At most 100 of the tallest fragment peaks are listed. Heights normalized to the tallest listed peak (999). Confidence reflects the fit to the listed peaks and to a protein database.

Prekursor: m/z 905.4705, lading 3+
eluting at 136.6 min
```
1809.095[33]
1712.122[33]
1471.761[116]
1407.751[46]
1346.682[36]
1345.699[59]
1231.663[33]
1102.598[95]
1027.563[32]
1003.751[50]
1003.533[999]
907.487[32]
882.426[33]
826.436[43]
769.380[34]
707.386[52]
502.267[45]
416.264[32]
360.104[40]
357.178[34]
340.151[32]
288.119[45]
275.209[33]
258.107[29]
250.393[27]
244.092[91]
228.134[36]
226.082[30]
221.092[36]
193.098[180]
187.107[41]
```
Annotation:
mz,ion
1003.533,y(9)
1102.598,y(10)
244.092,int(NE)
1345.699,y(12)
707.386,y(6)
502.267,y(9)^2
187.107,b(2)
228.134,int(LN)
357.178,int(LNE)
1231.663,y(11)
416.264,y(4)
226.082,int(NE-H2O)
258.107,int(AEG)
Proposed peptide: SVGSQAWALAEGVLNEVPAQYQGAIR (confidence 90%)
Formula: C120H188N34O38
Error: +2.7 ppm
Matched intensity: 64%
Neutral mass: 2713.390 Da
Stretches of unproven order: S1-V2, G3-L14, P18-Q20, Y21-Q22, G23-R26

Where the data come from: The biological material was derived from Microbacterium sp. Experimental condition: strain: Viu2A. Proteins were digested with trypsin. Instrument used: Q Exactive HF.